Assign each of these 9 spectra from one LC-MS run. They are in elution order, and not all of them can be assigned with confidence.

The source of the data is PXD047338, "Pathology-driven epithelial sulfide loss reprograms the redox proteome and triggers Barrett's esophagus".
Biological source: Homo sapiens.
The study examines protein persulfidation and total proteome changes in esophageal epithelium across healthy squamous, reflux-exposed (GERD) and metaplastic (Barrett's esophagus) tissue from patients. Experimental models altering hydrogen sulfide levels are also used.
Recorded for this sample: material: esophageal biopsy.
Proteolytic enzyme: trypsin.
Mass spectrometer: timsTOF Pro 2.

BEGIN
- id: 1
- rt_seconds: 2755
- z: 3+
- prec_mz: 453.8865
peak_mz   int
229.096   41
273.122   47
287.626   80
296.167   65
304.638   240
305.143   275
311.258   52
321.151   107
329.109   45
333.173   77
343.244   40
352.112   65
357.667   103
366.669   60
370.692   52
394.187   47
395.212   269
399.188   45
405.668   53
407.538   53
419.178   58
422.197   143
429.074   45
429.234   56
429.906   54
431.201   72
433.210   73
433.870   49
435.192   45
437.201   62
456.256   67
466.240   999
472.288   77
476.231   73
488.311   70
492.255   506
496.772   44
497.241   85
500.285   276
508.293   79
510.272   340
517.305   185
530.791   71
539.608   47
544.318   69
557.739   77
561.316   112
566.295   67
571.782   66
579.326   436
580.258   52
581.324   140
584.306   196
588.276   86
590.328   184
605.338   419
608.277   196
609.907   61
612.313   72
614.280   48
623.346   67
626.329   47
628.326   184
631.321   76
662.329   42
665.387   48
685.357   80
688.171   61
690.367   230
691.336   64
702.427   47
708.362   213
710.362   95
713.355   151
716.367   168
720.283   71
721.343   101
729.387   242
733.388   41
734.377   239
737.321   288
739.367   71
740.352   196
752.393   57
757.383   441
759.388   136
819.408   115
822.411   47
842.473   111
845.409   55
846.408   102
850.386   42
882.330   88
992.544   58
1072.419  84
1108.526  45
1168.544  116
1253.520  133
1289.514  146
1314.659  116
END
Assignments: -
Plausible peptides: not identified

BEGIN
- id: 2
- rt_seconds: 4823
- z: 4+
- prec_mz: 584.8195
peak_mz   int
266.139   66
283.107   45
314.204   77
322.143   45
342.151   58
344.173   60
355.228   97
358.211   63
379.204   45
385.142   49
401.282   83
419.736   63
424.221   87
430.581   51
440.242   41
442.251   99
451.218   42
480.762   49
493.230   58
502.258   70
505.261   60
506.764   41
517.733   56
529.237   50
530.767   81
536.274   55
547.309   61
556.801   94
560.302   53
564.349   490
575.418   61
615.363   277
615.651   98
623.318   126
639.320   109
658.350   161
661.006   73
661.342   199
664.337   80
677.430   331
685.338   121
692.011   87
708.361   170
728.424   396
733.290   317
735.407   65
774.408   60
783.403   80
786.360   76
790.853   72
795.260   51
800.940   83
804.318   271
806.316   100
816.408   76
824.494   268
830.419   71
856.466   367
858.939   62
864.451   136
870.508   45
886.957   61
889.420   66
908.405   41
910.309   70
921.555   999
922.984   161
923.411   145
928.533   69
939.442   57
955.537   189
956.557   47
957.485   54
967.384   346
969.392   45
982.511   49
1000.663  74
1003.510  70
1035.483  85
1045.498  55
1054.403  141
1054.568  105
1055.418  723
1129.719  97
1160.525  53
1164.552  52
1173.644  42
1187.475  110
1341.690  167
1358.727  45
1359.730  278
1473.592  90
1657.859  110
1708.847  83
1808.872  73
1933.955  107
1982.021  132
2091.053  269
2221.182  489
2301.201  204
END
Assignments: 921.555 = y(7); 564.349 = y(4); 677.430 = y(5); 1359.730 = y(11)+i; 2091.053 = y(17)-H2O; 824.494 = y(6); 661.342 = y(16)(3+)+i; 1341.690 = y(11)-NH3; 864.451 = b(7); 639.320 = b(11)(2+); 355.228 = b(3); 424.221 = b(7)-NH3(2+); 401.282 = y(3); 800.940 = y(13)(2+); 661.006 = y(16)(3+); 735.407 = b(6); 358.211 = int PFI; 547.309 = y(4)-NH3; 480.762 = b(8)-NH3(2+); 982.511 = y(16)-NH3(2+); 1358.727 = y(11); 379.204 = int LQH; 1173.644 = y(9)
Plausible peptides:
* ILQHKDELNADHPFIYIIR at M+1 (confidence 50%)
* ILQHKDELN[Deamidated]ADHPFIYIIR (confidence 30%)
Either deamidation, or the instrument picked a heavier isotope.

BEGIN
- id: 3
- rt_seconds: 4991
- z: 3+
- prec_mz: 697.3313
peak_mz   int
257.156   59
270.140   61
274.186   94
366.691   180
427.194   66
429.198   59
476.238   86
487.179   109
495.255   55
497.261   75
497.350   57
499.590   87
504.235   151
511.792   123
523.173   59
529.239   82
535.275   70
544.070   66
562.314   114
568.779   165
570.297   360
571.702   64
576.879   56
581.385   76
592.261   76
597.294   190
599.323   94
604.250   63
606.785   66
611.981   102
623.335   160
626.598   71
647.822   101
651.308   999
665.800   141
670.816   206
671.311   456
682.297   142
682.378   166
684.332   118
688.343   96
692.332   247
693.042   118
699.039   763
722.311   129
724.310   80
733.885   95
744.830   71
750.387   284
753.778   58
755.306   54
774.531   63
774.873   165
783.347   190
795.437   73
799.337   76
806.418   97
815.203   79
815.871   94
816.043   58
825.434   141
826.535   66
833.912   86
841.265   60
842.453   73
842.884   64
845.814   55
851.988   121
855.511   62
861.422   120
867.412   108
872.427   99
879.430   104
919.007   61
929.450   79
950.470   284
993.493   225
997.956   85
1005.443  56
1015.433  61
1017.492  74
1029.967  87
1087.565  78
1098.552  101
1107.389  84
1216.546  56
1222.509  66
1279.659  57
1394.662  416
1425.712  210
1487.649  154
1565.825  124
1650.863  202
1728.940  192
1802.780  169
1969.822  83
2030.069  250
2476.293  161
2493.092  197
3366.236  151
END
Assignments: 671.311 = b(6); 597.294 = y(11)(2+); 774.873 = y(14)(2+); 568.779 = y(10)(2+); 682.297 = b(12)(2+); 722.311 = b(13)-NH3(2+); 879.430 = y(16)-H2O(2+); 274.186 = y(2); 815.871 = y(15)-NH3(2+); 855.511 = y(8); 257.156 = y(2)-NH3
Plausible peptides:
* DAQQVEPEGQEKPSPATVR with an aluminium ion in place of three protons (+23.958 Da) (unlocalised) (confidence 40%)

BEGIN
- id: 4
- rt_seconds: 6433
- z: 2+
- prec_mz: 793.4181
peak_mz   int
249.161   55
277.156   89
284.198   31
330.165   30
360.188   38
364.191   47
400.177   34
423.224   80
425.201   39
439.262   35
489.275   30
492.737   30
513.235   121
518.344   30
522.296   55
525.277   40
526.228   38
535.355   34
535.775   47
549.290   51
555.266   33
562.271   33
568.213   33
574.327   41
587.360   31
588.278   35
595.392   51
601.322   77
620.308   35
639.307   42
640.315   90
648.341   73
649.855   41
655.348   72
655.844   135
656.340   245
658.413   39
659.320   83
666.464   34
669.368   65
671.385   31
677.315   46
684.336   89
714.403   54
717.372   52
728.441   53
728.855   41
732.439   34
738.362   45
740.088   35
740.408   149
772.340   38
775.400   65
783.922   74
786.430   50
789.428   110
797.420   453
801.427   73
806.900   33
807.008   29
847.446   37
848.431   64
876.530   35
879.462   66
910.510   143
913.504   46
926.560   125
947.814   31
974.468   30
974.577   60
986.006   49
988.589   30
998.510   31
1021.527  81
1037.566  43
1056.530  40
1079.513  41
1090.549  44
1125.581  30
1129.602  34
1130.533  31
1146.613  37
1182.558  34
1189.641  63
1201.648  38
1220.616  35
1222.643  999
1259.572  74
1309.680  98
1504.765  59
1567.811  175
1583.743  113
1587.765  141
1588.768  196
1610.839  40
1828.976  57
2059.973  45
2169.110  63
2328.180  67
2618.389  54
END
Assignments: 1222.643 = y(11); 797.420 = y(7); 740.408 = y(6); 910.510 = y(8); 789.428 = b(7); 1309.680 = y(12); 277.156 = b(2); 1021.527 = y(9)-NH3; 423.224 = y(3); 655.348 = y(12)(2+); 669.368 = y(5); 249.161 = a(2); 522.296 = y(4); 364.191 = b(3); 1125.581 = y(10)
Plausible peptides:
* LYSPSQIGAFVLM[Dioxidation]K (confidence 85%)
Molecular formula: C73H116N16O21S | Backbone bonds with an ion: 9 of 13

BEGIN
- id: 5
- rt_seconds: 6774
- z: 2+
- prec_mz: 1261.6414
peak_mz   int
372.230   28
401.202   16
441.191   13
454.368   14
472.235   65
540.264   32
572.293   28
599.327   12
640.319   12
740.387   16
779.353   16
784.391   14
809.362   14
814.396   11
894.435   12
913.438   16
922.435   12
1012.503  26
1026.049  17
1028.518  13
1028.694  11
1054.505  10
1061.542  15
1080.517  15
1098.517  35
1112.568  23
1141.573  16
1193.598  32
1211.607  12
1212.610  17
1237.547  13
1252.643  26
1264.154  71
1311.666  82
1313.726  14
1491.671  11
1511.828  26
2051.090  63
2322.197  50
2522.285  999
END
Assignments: 2522.285 = p; 1311.666 = y(13); 472.235 = b(5); 2051.090 = y(20); 2322.197 = y(23); 1098.517 = b(11); 1193.598 = b(12)-H2O; 540.264 = int PDVEV; 372.230 = y(4); 572.293 = y(6); 1252.643 = p-H2O(2+); 1026.049 = y(20)(2+); 1212.610 = b(12)+i; 401.202 = b(4); 1061.542 = y(21)(2+); 1080.517 = b(11)-H2O; 1028.518 = y(10); 894.435 = b(9)-H2O; 1211.607 = b(12)
Plausible peptides:
* AEVTAPDVEVSLPSVE[Methyl]VDVEAPGAK (confidence 20%)
* AEVTAPDVEVSLPSVEVD[Methyl]VEAPGAK (confidence 15%)
The fragments leave the site open.

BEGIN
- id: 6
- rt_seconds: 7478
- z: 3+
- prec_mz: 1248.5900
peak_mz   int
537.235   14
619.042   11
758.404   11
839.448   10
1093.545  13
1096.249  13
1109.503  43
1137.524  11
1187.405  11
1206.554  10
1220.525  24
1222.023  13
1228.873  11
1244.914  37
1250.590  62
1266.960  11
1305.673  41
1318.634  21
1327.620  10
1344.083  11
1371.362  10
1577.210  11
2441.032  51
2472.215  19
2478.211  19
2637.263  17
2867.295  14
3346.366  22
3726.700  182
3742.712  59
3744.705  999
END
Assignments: 1109.503 = y(9); 1305.673 = b(12); 1220.525 = y(10)-H2O; 758.404 = b(14)(2+)
Plausible peptides:
* KIGYNPDTVAFVPISGWNGDNM[Oxidation]LEPSANMPW[Dioxidation]FK (confidence 10%)
* KIGYNPDTVAFVPISGWNGDNM[Oxidation]LEPSANM[Dioxidation]PWFK (confidence 10%)
* KIGYNPDTVAFVPISGW[Oxidation]NGDNMLEPSANM[Dioxidation]PWFK (confidence 5%)
The fragments leave the site open.

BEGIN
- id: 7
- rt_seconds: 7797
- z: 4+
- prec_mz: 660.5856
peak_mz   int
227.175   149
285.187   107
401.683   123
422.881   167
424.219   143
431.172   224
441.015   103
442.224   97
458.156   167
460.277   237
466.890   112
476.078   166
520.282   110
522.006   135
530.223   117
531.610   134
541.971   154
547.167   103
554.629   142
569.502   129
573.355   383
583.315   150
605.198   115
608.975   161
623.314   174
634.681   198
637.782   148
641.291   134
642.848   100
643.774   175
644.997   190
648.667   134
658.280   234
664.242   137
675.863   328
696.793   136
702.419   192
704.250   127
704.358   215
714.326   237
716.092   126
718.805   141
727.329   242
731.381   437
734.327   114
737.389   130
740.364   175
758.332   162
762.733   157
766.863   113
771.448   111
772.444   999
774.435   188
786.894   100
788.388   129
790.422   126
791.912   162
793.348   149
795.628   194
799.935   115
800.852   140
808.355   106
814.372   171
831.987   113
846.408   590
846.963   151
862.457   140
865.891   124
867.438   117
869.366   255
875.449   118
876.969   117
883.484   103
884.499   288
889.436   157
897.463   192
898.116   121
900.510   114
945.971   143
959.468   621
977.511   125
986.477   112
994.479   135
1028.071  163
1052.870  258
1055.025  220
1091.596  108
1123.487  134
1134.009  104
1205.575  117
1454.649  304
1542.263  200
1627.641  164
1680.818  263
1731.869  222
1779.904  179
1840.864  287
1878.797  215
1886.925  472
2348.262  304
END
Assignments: 772.444 = y(7); 959.468 = b(9); 731.381 = y(13)-NH3(2+); 573.355 = y(5); 675.863 = y(12)(2+); 1680.818 = y(15); 460.277 = y(4); 714.326 = b(7)-NH3; 897.463 = y(16)(2+); 945.971 = y(17)-H2O(2+); 788.388 = y(14)-H2O(2+); 900.510 = y(8); 883.484 = y(8)-NH3
Plausible peptides:
* KLEGDSTDLSDQIAELQAQIAELK with an aluminium ion in place of three protons (+23.958 Da) (unlocalised) (confidence 40%)

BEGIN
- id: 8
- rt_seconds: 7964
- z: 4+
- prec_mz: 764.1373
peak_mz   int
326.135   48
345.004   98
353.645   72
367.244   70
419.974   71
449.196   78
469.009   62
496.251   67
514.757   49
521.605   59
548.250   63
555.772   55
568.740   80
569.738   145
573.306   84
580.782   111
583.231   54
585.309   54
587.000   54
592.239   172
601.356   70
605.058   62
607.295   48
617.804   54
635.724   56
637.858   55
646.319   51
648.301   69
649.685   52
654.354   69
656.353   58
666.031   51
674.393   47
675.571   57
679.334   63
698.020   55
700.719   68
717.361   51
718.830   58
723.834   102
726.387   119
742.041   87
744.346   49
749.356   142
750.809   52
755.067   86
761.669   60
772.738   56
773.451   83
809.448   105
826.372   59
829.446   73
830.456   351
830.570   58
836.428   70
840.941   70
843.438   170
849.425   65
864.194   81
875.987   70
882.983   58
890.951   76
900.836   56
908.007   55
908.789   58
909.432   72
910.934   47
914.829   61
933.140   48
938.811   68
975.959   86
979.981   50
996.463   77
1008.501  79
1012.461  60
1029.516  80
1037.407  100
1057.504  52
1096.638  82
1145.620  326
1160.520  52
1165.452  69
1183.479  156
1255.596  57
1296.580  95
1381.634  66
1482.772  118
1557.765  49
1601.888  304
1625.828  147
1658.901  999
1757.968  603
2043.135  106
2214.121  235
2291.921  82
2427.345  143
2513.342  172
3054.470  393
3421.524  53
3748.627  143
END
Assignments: 1658.901 = y(16); 1757.968 = y(17); 1145.620 = y(10); 1601.888 = y(15); 2214.121 = y(21); 1183.479 = b(11); 1296.580 = b(12); 573.306 = y(10)(2+); 1165.452 = b(11)-H2O; 656.353 = y(6)-NH3
Plausible peptides:
* ELASQPDVDGFLVGGASLKPEFVDIINAK, carrying an aluminium ion in place of three protons (+23.958 Da) at an undetermined site (confidence 40%)

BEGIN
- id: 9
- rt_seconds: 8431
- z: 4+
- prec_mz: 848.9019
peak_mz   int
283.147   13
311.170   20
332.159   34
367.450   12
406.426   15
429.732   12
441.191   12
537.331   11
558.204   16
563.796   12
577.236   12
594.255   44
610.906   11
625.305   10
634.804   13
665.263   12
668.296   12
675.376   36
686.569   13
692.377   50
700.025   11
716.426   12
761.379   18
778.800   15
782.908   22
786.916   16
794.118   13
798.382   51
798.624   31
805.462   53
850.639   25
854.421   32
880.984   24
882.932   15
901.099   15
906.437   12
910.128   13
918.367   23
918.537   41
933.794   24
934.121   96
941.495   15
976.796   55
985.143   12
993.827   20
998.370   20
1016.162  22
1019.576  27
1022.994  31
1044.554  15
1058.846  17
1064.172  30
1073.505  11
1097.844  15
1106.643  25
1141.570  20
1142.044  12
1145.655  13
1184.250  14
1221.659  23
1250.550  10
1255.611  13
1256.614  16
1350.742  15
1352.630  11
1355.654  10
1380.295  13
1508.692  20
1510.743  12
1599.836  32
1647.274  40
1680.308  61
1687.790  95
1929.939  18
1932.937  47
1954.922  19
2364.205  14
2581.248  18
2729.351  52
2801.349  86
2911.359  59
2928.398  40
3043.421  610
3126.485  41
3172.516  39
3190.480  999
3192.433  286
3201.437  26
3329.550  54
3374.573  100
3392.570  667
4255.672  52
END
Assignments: 3190.480 = y(27); 3392.570 = p; 3043.421 = y(26); 2911.359 = y(25)-NH3; 976.796 = y(25)(3+); 805.462 = y(6); 798.382 = y(27)(4+); 692.377 = y(5); 918.537 = y(7); 3126.485 = y(27)-CH4SO; 2928.398 = y(25); 3172.516 = y(27)-H2O; 675.376 = y(11)(2+); 332.159 = b(3)-H2O; 1599.836 = y(13); 1064.172 = y(27)(3+); 1019.576 = y(8); 3201.437 = b(28)-NH3; 1106.643 = y(9); 933.794 = y(24)(3+); 1221.659 = y(10); 1141.570 = y(19)(2+); 998.370 = b(9); 761.379 = y(19)(3+); 2581.248 = y(22); 1097.844 = y(28)(3+); 910.128 = y(23)(3+); 1255.611 = y(21)(2+); 1073.505 = b(28)(3+); 1355.654 = y(23)-H2O(2+)
Plausible peptides:
* TTFDEAM[Oxidation]ADLHTLSEDSYKDSTLIM[Dioxidation]QLLR (confidence 85%)
Molecular formula: C144H230N36O54S2 | Backbone bonds with an ion: 19 of 28